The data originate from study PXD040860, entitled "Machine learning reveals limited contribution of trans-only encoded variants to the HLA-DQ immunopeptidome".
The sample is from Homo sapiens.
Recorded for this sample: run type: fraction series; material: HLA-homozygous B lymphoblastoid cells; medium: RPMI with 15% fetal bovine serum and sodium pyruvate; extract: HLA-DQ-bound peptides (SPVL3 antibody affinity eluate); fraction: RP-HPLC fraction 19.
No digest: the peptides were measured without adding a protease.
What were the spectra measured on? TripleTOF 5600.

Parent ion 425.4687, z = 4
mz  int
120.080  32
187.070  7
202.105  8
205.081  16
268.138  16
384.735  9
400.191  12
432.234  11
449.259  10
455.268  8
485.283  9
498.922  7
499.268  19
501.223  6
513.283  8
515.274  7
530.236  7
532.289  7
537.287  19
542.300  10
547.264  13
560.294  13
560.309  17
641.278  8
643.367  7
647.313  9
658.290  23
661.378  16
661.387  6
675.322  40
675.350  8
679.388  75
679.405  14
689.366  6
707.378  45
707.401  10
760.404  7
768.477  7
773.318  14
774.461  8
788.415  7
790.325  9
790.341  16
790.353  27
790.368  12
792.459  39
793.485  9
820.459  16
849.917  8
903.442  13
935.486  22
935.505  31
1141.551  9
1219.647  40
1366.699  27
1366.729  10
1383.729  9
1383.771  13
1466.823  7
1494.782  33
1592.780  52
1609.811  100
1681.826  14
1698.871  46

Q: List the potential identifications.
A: RKTSSFLDQRFQDA (0.99)

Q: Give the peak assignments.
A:
b13: 1609.81
a6: 679.39
b13-NH3: 1592.78
b6: 707.38
b10: 1219.65
b12: 1494.78
imm(F): 120.08
b8: 935.49
b5: 560.31
y2: 205.08
b7: 820.46
internal-QRFQ: 560.29
internal-DQR: 400.19
internal-QRF: 432.23
b5-H2O: 542.30
b11: 1366.73
b11-NH3(2+): 675.35
b4-H2O: 455.27
b12(3+): 498.92
y2-H2O: 187.07
b9(2+): 532.29
b6-H2O: 689.37

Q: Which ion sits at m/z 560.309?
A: m/z 560.309 = b5; the first 5 residues (RKTSS), charge 1+.

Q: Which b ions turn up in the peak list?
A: b5, b6, b7, b8, b9, b10, b11, b12 and b13.